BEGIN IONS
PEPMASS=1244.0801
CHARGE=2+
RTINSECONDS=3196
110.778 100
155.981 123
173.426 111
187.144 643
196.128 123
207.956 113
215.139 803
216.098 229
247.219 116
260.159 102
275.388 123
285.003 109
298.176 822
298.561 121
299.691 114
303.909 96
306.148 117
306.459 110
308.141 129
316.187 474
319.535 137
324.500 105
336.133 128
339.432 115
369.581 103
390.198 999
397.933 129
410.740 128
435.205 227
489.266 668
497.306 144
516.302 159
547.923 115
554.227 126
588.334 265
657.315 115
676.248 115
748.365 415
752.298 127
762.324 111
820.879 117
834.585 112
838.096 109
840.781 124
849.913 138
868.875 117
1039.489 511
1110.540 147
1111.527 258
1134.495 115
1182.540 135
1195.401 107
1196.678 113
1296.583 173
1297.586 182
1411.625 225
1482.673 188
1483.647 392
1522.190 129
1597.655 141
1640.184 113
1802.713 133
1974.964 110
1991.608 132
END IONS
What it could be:
1) TLTISQ[Deamidated]C[Carbamidomethyl]SLADDAAYQC[Carbamidomethyl]VVGGEK (confidence 0.50)
2) TLTISQC[Carbamidomethyl]SLADDAAYQC[Carbamidomethyl]VVGGEK with an M+1 precursor (confidence 0.50)
Deamidation and a 13C precursor both add about 1 Da.
Neutral mass: 2486.146 Da
Annotated peaks (first sequence): 390.198 is y4, 489.266 is y5, 588.334 is y6, 748.365 is y7, 1039.489 is y9, 1296.583 is y12, 1411.625 is y13, 215.139 is b2, 316.187 is b3, 516.302 is b5, 298.176 is b3-18, 187.144 is a2, 1297.586 is y12 isotope

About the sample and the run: This one is from Homo sapiens. The sample: clinical group: histologically normal; time: adult; material: heart; extract: basic reversed-phase peptide fractionation; method: basic reversed-phase fractionation, LTQ Orbitrap Velos; fraction: 01. Peptides were generated by digestion with trypsin. Fragmentation technique: HCD.